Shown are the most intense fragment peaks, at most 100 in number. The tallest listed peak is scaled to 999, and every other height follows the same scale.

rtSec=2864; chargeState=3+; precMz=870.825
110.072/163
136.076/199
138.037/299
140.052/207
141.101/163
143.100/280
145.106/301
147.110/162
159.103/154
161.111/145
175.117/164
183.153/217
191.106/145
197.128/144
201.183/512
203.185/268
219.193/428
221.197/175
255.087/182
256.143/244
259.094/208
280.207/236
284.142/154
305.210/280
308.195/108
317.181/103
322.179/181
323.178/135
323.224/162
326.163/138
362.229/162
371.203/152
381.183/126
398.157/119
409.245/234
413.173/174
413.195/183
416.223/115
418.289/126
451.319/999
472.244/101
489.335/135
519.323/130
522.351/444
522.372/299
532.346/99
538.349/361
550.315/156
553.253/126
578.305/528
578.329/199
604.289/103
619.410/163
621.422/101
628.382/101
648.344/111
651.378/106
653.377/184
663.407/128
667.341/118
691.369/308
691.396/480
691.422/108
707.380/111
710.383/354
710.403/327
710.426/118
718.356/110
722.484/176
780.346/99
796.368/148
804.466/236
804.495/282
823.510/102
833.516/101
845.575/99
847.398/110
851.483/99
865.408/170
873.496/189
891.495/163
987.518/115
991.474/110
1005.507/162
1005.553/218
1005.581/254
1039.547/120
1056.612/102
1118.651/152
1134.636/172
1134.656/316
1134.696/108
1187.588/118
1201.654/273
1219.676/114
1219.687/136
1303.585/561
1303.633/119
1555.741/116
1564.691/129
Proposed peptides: {"[iTRAQ8plex]-GSEILSNLTVGTPWETVAK[iTRAQ8plex]": 0.99}
Mods: an iTRAQ 8-plex tag on the N-terminus and an iTRAQ 8-plex tag on K19
Theoretical neutral mass: 2609.4526 Da
Cleavages seen: 13 of 18
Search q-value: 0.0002
Observed mass: 2609.453 Da
Peak assignments:
451.319 → y1
578.305 → b3
691.396 → b4
522.351 → y2
305.210 → intact tag
1201.654 → b9-H2O
804.466 → b5
1005.553 → b7
873.496 → b6-H2O
722.484 → y4
1134.636 → y7
891.495 → b6
362.229 → b1
550.315 → a3
1118.651 → b8
1219.687 → b9
621.422 → y3
833.516 → y5-H2O
851.483 → y13-H2O++

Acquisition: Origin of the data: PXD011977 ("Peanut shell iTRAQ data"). Sampled organism(s): Arachis hypogaea. Experimental condition: run type: fraction series; material: shell; extract: high-pH reversed-phase peptide fraction; itraq channels: mixed treatment conditions. Proteins were subjected to digestion with trypsin. Which instrument? TripleTOF 5600.